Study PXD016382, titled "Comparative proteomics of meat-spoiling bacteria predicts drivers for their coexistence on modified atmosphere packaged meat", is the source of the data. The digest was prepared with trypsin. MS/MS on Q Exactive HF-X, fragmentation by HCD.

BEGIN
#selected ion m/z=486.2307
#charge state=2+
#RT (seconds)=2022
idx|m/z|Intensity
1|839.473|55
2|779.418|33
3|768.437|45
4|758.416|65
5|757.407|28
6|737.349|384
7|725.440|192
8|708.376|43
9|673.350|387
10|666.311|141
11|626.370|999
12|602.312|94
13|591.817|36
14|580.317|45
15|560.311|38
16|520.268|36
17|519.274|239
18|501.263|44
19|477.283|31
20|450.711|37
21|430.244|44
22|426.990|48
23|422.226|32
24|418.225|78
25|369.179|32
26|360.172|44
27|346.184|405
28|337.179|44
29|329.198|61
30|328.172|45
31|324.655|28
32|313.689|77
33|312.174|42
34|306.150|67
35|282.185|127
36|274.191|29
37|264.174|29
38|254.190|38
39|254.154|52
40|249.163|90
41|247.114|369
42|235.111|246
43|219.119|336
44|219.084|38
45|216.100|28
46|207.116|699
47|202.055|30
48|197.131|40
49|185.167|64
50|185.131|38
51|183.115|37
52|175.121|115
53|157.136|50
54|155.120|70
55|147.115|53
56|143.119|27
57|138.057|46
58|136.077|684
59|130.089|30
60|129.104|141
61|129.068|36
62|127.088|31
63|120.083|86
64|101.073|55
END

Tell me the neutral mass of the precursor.
970.447 Da, calculated as (m/z − 1.00728) × 2.

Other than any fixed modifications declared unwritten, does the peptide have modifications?
Yes, oxidation on M4.

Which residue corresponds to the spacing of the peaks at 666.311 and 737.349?
They sit 71.038 apart, and that matches alanine (A) (residue mass 71.037).

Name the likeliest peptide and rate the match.
AYAM[Oxidation]TGWR - 0.99

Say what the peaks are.
207.116 [a2] | 136.077 [Imm-Y] | 673.350 [y6-CH4SO] | 737.349 [y6] | 235.111 [b2] | 519.274 [y4] | 666.311 [y5] | 175.121 [y1] | 602.312 [y5-CH4SO] | 418.225 [y3] | 306.150 [b3] | 337.179 [y6-CH4SO++] | 360.172 [y6-H2O++] | 501.263 [y4-H2O] | 450.711 [y7++] | 369.179 [y6++] | 324.655 [y5-H2O++]

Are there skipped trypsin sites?
Missed cleavages: none.

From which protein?
Aminotransferase (KII88_07490, A0AB35G087, Leuconostoc gelidum), residues 236 to 243 (other genes whose proteins hold it: 2).

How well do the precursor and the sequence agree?
The m/z should be 486.2238 in theory, so the error is +14.2 ppm.

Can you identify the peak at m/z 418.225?
The signal at m/z 418.225 is annotated y3: the last 3 residues (GWR), charge 1+.